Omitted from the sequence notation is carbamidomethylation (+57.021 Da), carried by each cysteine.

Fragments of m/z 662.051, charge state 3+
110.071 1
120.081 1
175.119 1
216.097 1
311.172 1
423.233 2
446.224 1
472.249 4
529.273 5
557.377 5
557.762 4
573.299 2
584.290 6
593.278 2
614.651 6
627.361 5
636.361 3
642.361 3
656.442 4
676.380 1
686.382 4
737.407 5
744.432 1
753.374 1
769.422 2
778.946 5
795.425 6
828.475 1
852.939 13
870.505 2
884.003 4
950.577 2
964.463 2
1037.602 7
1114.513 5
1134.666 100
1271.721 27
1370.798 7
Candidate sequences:
* LSQVSVVHPSFFVGVLLR [99%]
Mods: none; Matched intensity: 70%; Bond coverage: 10 of 17; Protein: Squalene monooxygenase (PPAR00522_LOCUS14785, A0A7S0YK51); Protein positions: 208-225; Order taken from the database: L1-Q3, S5-V6, G14-L17
Peaks accounted for: 1134.67: y10 | 1271.72: y11 | 1370.80: y12 | 1037.60: y9 | 778.95: y14++ | 557.38: y5 | 627.36: y11-H2O++ | 656.44: y6 | 884.00: y16-NH3++ | 636.36: y11++ | 950.58: y8 | 423.23: int SVVH | 828.48: y15++ | 175.12: y1 | 110.07: immonium H | 216.10: int SQ | 120.08: immonium F | 311.17: b3-H2O

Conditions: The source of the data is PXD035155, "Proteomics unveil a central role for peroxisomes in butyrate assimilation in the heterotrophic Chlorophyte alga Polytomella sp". Organism: Polytomella sp. SAG 198.80. The study asks which metabolic pathways let the non-photosynthetic green alga Polytomella sp. assimilate butyrate, a volatile fatty acid found in dark fermentation effluents. Cells were grown on acetate or butyrate at 1 gC/L, sampled in exponential phase and compared by label-free quantitative proteomics, with three biological replicates per carbon source. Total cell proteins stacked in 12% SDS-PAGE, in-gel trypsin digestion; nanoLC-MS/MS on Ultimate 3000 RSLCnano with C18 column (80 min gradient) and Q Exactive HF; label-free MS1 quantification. Recorded for this sample: strain: SAG 198.80; material: cells; medium: HBP medium with butyrate (1 gC/L); time: exponential growth phase. Protease used: trypsin. Measurements were performed with Q Exactive HF as the instrument.